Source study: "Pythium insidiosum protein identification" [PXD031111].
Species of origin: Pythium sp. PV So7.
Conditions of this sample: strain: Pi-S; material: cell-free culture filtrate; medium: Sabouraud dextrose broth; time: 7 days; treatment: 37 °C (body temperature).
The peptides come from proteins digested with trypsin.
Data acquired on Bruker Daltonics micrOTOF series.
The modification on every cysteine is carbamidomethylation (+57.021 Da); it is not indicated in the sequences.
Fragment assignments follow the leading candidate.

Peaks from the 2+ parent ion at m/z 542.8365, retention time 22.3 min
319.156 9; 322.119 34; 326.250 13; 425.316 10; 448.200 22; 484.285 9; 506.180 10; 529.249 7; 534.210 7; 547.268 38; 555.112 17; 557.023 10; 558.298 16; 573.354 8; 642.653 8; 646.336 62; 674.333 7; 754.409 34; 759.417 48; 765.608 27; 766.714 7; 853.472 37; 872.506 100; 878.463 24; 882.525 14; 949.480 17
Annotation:
319.156: y3
448.200: y4
484.285: y9-H2O 2+
529.249: y5-H2O
547.268: y5
646.336: y6
759.417: y7
872.506: y8
Possible sequences:
* VILLVVEN[+0.9840]GK (prob. 95%)
Formula: C50H89N11O15; Precursor error: +4.1 ppm; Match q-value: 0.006; Residues the ladder does not order: V1-I2, N8-K10